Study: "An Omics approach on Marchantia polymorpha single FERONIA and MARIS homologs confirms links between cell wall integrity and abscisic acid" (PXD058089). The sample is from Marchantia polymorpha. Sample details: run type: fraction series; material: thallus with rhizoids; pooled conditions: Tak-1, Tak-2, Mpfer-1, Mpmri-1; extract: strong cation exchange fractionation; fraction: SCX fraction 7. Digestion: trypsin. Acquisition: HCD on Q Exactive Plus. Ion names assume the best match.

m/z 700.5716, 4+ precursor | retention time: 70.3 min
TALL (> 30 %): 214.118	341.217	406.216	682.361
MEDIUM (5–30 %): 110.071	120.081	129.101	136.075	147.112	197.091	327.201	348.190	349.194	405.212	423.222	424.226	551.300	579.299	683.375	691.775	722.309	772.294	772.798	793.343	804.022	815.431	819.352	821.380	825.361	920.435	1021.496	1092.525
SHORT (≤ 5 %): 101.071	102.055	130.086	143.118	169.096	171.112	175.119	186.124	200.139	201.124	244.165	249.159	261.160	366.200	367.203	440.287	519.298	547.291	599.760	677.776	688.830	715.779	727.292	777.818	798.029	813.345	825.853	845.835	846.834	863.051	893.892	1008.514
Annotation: [(147.11, "y1"), (722.31, "y7"), (821.38, "y8"), (920.44, "y9"), (1021.50, "y10"), (1092.53, "y11"), (688.83, "y13²⁺"), (214.12, "b2"), (327.20, "b3"), (129.10, "y1-H2O"), (130.09, "y1-NH3"), (197.09, "b2-NH3"), (186.12, "a2"), (110.07, "Imm-H"), (120.08, "Imm-F")]
Best candidate: VNLPNGDM(ox)VGHTGDFHATVVGC(cam)ATADK
Certainty: 0.90
Chemical formula: C117H183N35O41S2; Calculated mass: 2798.2752 Da; Precursor mass error: -6.4 ppm; Share of listed intensity explained: 25%; Cleavages seen: 9 of 26; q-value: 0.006; Observed mass: 2798.257 Da; Order not shown by the fragments: V1-N2, P4-D14, F15-H16, G21-D26